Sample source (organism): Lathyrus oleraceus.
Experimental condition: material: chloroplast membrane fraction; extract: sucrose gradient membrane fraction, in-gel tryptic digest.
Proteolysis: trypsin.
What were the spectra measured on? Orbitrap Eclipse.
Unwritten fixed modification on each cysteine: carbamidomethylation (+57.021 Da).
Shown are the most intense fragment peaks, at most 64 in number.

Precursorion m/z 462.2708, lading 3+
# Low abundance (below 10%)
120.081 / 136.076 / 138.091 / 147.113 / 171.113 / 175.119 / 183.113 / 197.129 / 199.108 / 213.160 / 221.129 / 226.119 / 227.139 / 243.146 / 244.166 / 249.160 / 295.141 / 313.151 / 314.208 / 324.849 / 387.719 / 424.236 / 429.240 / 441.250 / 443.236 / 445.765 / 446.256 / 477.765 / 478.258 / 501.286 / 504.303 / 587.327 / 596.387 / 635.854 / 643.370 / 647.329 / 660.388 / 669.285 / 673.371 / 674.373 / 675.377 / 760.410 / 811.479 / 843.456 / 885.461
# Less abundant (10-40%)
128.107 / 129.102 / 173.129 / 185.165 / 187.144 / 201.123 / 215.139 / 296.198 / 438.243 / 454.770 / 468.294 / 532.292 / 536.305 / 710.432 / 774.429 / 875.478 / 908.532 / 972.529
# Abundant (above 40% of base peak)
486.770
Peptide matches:
1. VTIVPTNKPM(+15.99)IR, probability 0.99
Elemental formula: C61H109N17O17S; Monoisotopic mass: 1383.7908 Da; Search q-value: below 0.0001; Precursor neutral mass: 1383.791 Da; Residues the ladder does not order: P9-I11
Annotated peaks: y8++ = 486.77, y4 = 532.29, y8 = 972.53, y8-CH4SO++ = 454.77, y8-CH4SO = 908.53, TI-CO internal = 187.14, b3-H2O = 296.20, a2 = 173.13, y9++ = 536.31, y4-CH4SO = 468.29, y6 = 774.43, y7++ = 438.24, b2 = 201.12, TI internal = 215.14, IV-CO internal = 185.17, y7 = 875.48, y6-CH4SO = 710.43, y7-CH4SO = 811.48, y8-H2O++ = 477.77, y1 = 175.12, y5 = 660.39, PT-CO internal = 171.11, y8-NH3++ = 478.26, b2-H2O = 183.11, y9-CH4SO++ = 504.30, PTNK internal = 441.25, y6++ = 387.72, PT internal = 199.11, y7-H2O++ = 429.24, NK internal = 243.15, VP internal = 197.13, y11++ = 643.37, PTN-H2O internal = 295.14, IV internal = 213.16, PTN internal = 313.15, y5-CH4SO = 596.39, b3 = 314.21